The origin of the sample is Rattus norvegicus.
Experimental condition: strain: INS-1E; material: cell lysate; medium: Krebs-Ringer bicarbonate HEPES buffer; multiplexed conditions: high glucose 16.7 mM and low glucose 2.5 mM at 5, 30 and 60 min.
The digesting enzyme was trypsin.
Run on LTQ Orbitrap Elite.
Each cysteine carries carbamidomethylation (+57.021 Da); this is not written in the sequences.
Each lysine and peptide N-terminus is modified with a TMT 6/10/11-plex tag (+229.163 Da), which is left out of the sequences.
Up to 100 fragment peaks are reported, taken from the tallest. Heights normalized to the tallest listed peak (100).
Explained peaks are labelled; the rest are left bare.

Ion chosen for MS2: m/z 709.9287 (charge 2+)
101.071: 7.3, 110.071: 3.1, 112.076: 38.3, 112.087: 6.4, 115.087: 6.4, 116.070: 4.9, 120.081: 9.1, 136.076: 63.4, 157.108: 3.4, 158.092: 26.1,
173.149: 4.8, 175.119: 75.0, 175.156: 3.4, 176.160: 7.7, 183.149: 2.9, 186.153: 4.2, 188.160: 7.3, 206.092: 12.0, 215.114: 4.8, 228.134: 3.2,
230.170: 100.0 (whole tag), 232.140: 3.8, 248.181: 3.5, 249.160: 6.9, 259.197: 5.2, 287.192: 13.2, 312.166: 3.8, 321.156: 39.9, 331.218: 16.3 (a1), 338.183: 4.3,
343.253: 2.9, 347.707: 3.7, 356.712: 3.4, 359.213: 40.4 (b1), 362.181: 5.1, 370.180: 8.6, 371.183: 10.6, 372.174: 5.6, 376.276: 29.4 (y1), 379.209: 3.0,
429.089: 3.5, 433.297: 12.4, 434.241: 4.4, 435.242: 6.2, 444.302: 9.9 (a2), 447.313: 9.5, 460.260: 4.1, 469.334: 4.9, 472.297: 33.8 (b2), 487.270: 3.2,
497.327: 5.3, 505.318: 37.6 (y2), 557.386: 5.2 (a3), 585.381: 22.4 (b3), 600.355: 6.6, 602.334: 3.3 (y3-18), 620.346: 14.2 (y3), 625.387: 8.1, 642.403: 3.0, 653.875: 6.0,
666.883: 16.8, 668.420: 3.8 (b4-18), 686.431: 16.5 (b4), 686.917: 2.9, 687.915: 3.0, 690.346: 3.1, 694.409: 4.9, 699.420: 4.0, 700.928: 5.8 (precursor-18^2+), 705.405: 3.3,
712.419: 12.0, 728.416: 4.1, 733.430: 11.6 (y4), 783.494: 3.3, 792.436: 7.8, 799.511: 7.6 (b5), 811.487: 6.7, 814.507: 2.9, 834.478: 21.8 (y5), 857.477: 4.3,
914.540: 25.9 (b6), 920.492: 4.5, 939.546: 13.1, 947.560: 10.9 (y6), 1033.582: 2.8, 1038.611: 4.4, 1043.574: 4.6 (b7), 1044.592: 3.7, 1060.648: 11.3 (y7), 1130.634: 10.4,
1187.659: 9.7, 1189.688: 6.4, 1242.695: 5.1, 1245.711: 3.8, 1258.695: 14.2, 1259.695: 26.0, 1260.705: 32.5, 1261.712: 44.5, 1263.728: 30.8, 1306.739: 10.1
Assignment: ELLTLDEK
Confidence in the match: 99%
Modifications: only the fixed ones; Formula: C58[13C]8H113N11[15N]2O20; Theoretical neutral mass: 1417.8434 Da; Share of listed intensity explained: 35%; Backbone bonds with an ion: 7 of 7; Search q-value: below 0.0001; Measured neutral mass: 1417.843 Da; Residues whose order the peaks leave open: none